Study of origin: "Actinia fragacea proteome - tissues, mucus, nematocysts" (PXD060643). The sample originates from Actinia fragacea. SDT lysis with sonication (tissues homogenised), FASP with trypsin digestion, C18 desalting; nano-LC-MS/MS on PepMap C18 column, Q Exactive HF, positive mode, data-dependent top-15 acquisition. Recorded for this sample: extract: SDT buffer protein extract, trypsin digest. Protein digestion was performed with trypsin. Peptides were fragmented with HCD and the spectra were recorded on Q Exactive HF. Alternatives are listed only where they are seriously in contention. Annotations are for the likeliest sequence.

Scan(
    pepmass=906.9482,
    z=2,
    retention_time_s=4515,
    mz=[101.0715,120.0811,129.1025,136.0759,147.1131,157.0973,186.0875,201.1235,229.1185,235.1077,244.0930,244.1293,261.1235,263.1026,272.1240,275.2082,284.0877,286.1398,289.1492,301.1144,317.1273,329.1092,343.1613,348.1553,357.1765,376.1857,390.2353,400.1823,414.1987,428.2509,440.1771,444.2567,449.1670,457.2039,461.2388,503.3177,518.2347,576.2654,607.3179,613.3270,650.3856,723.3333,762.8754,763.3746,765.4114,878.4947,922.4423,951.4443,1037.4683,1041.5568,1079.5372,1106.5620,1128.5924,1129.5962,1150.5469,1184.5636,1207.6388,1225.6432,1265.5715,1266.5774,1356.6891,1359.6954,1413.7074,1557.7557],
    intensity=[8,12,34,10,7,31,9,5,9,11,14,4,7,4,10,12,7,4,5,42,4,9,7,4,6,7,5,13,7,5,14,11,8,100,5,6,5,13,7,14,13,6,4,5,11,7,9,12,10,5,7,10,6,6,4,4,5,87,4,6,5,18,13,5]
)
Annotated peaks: 147.11 = y1+ +K, 275.21 = y2+ +K, 390.24 = y3+ +D, 503.32 = y4+ +L, 650.39 = y5+ +F, 765.41 = y6+ +D, 878.49 = y7+ +L, 1041.56 = y8+ +Y, 1128.59 = y9+ +S, 1225.64 = y10+ +P, 613.33 = y10++, 1356.69 = y11+ +M, 1413.71 = y12+ +G, 157.10 = b1+ +(carb)-I, 272.12 = b2+ +D, 400.18 = b3+ +Q, 457.20 = b4+ +G, 1207.64 = y10-H2O+, 762.88 = y13-NH3++, 440.18 = b4-NH3+, 129.10 = a1+, 244.13 = a2+, 186.09 = internal QG, 201.12 = internal LD-CO, 229.12 = internal LD, 235.11 = internal DF-CO, 244.09 = internal DQ, 263.10 = internal DF, 301.11 = internal DQG, 317.13 = internal QGM, 348.16 = internal PSY, 376.19 = internal LDF, 461.24 = internal PSYL, 576.27 = internal PSYLD, 723.33 = internal PSYLDF, 101.07 = imm. Q, 120.08 = imm. F, 136.08 = imm. Y, 763.37 = y13-NH3++ isotope, 1129.60 = y9+ isotope
Candidate: (carb)-IDQGMPSYLDFLDKK
Probability correct: 90%
Other contenders: none in contention
Molecular formula: C81H125N19O26S
Share of listed intensity explained: 77%
Backbone bonds with an ion: 14 of 14
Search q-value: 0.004
Residues the ladder does not order: none